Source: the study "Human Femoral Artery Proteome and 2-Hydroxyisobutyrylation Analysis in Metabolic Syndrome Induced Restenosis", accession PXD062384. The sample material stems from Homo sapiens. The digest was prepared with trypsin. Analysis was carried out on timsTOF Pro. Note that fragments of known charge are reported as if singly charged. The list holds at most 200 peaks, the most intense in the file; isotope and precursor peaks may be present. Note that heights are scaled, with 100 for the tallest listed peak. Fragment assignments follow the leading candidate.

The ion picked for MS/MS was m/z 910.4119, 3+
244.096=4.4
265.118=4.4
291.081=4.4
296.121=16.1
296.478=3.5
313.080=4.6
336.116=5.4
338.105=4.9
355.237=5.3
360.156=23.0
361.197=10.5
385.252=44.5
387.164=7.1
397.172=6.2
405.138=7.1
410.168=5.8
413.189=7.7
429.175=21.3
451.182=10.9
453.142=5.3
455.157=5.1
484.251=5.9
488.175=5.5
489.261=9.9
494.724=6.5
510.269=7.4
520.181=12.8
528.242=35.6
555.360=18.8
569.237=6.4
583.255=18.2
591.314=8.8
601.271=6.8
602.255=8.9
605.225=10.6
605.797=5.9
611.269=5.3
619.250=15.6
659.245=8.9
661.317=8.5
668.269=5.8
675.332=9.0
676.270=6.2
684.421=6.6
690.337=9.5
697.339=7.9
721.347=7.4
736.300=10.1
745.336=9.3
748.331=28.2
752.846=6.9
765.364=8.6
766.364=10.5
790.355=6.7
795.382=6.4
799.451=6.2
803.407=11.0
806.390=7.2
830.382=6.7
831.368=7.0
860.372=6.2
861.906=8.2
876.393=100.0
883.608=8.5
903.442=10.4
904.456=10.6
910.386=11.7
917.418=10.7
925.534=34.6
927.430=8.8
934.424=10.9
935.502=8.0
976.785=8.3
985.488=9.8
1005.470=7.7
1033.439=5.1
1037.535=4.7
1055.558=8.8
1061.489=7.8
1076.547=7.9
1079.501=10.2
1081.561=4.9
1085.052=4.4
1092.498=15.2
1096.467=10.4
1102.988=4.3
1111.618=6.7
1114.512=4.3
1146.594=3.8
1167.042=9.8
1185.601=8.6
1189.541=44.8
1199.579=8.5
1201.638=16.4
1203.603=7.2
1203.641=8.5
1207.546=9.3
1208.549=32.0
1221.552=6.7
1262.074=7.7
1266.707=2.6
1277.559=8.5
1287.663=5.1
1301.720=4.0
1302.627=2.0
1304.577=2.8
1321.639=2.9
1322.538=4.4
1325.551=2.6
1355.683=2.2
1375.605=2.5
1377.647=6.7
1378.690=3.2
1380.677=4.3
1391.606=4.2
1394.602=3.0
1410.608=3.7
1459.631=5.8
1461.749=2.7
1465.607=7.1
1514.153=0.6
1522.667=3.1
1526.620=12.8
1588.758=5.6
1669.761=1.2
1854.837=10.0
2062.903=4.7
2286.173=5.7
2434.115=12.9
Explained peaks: y2 at 296.121; y3 at 397.172; b4 at 488.175; y9-NH3++ at 494.724; b5-H2O at 583.255; b5 at 601.271; y11++ at 611.269; y12-NH3++ at 668.269; b6 at 748.331; y14-H2O++ at 752.846; y7-NH3 at 860.372; b7 at 876.393; y8-NH3 at 917.418; y17++ at 927.430; y8 at 934.424; y9 at 1005.470; y10 at 1092.498; b21++ at 1167.042; b10-H2O at 1189.541; b10 at 1207.546; b22-H2O++ at 1208.549; y11 at 1221.552; b11-H2O at 1302.627; b12 at 1377.647; y13-H2O at 1391.606; y14 at 1522.667; y15 at 1669.761; b22 at 2434.115
Peptide: C(+57.02)PETLFQPSFIGMESAGIHETTYN, probability 99%
Modifications: carbamidomethylation on C1
Molecular formula: C120H177N29O40S2
Error: -0.4 ppm
Intensity explained: 32%
Backbone bonds with an ion: 13 of 23
Measured neutral mass: 2728.214 Da
Termini: one end was not made by the enzyme
Order not shown by the fragments: C1-T4, P8-S9, I11-G12, G17-T21, Y23-N24